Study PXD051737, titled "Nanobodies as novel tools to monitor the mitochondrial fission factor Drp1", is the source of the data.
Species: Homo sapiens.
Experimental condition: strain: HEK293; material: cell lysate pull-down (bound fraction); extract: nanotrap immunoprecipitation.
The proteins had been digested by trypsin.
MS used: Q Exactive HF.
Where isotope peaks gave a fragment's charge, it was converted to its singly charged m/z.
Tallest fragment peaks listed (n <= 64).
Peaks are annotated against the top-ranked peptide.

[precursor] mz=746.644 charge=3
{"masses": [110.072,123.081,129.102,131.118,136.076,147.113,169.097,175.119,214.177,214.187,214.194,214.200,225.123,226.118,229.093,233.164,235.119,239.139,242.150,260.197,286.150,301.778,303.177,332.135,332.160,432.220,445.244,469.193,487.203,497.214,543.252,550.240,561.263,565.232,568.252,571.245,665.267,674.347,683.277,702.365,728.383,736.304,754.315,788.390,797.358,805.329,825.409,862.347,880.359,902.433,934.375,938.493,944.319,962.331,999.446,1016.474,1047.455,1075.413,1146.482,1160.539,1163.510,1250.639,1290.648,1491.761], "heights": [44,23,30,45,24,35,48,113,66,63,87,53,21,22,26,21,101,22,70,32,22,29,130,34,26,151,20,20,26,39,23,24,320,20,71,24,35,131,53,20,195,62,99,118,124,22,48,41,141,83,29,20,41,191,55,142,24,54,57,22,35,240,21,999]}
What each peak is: imm. H = 110.072, y1 = 175.119, internal NN = 229.093, b2 = 235.119, y2-NH3 = 286.150, y2 = 303.177, b3-H2O = 332.135, y3 = 432.220, b4 = 497.214, y4-H2O = 543.252, b5-H2O = 550.240, y4 = 561.263, b5 = 568.252, b6-H2O = 665.267, y5 = 674.347, b6 = 683.277, b7-H2O = 736.304, b7 = 754.315, y6 = 788.390, y15-H2O++ = 862.347, y7 = 902.433, b9-H2O = 944.319, b9 = 962.331, y8-NH3 = 999.446, y8 = 1016.474, b10 = 1075.413, y9-NH3 = 1146.482, y9 = 1163.510
Rank 1: HPDFADAC[Trioxidation]GLM[Oxidation]NNNIEEQR (prob. 90%)
Modified residues: trioxidation on C8 and oxidation on M11; Elemental formula: C89H136N28O36S2; Calculated mass: 2236.9113 Da; Intensity explained: 46%; Source protein: Dynamin-1-like protein (DNM1L, O00429); Measured neutral mass: 2236.910 Da